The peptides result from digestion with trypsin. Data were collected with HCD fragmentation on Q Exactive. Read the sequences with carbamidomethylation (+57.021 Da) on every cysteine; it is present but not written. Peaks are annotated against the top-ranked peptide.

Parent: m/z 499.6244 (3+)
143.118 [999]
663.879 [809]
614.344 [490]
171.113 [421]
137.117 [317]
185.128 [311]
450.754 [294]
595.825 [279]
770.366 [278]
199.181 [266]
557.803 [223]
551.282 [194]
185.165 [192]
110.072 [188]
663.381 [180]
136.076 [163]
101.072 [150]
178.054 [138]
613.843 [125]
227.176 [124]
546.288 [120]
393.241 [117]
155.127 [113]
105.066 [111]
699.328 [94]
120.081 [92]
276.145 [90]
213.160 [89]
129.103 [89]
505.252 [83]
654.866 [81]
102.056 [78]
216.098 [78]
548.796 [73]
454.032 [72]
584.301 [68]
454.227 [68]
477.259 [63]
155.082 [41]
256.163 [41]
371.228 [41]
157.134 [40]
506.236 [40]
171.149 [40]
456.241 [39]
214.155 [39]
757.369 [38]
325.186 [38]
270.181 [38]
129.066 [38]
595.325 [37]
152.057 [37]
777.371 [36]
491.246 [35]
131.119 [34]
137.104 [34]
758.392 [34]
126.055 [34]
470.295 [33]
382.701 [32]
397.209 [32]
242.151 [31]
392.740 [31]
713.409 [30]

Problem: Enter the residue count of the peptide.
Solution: 14 amino acid residues.

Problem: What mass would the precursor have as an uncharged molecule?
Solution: First m/z − 1.00728, then × 3: 1495.851 Da.

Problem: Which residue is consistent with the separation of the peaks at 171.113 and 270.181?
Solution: Taking the difference yields 99.068, in agreement with valine (V), residue mass 99.068.

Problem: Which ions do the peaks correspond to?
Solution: y1-H2O (137.117), a2 (143.118), y1 (155.127), b2 (171.113), int(VI-CO) (185.165), int(VI) (213.160), b3 (270.181), y7++ (393.241), y8++ (450.754), y10-H2O++ (548.796), y10++ (557.803), y11++ (614.344), y12++ (663.879), y13++ (713.409)

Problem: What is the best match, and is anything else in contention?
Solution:
1) AVVIVDDR[+10.0083]GR[+10.0083]PSGK[+8.0142] [99%]

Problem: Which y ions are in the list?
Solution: y1, y7, y8, y10, y11, y12 and y13.